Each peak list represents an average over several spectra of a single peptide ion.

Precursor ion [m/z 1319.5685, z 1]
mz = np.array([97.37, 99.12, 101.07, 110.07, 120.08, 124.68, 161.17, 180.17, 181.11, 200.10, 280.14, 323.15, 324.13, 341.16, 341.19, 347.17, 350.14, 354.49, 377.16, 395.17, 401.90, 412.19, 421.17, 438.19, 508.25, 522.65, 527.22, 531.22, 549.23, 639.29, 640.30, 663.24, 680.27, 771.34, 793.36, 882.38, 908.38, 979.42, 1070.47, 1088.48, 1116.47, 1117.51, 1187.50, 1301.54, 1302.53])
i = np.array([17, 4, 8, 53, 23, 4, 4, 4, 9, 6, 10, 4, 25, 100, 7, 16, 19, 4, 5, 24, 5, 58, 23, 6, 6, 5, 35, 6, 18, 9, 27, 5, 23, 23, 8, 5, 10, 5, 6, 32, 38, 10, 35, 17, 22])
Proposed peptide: SDFAQMLDAHAN
P(correct): 99%
Close rivals: none
Formula: C55H82N16O20S
Intensity explained: 85%
Bond coverage: 10 of 11
Protein match: Peptidoglycan-associated lipoprotein (pal, P0A912)
Residues: 82-93
Protein's organism: Escherichia coli
Order not shown by the fragments: S1-D2
Peak identities: 101.07: Imm-Q | 110.07: Imm-H | 120.08: Imm-F | 200.10: int(AQ) | 280.14: int(AHA) | 323.15: y(3)-18 | 324.13: int(DAH) | 341.16: y(3) | 347.17: int(FAQ) | 350.14: b(3) | 395.17: int(DAHA) | 412.19: y(4) | 421.17: b(4) | 527.22: y(5) | 549.23: b(5) | 640.30: y(6) | 663.24: b(6)-17 | 680.27: b(6) | 771.34: y(7) | 793.36: b(7) | 882.38: y(8)-17 | 908.38: b(8) | 979.42: b(9) | 1088.48: a(10) | 1116.47: b(10) | 1117.51: y(10) | 1187.50: b(11) | 1302.53: prec-17

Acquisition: This one is from Escherichia coli. Fragmentation: HCD.